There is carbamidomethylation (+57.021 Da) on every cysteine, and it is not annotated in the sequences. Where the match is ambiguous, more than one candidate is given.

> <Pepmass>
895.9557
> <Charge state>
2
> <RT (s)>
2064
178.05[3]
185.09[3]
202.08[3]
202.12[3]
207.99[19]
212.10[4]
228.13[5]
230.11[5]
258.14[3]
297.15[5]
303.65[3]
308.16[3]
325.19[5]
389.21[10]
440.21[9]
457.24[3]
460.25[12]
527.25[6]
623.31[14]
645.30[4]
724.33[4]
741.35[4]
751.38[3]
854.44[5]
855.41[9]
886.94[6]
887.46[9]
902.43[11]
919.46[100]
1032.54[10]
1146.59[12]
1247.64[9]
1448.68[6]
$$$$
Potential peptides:
#1 QTLNSTNIPAQYANQK	high
Modified residues: none | Elemental formula: C76H123N23O27 | Monoisotopic mass: 1789.8959 Da | Error: +0.5 ppm | Explained intensity: 84% | Source protein: Peptidase (RAM_47415, A0A9R0P7U6) | Residues: 35-50 | Order not fixed by the main ion series: Q1-T2, L3-N4, P9-A10, N14-K16
Fragment assignments:
389.21 y3
460.25 y4
623.31 y5
751.38 y6
919.46 y8
1032.54 y9
1146.59 y10
1247.64 y11
230.11 b2
457.24 b4
258.14 y2-17
902.43 y8-17
212.10 b2-18
325.19 b3-18
440.21 b4-17
527.25 b5-17
741.35 b7-18
854.44 b8-18
855.41 b8-17
202.12 a2
886.94 parent-18^2
202.08 int. NS
228.13 int. LN
297.15 int. PAQ
645.30 int. PAQYAN

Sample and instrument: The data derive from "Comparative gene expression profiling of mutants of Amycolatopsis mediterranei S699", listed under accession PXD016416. Sample origin: Amycolatopsis mediterranei S699. Digested with trypsin. Analysis was carried out on Q Exactive.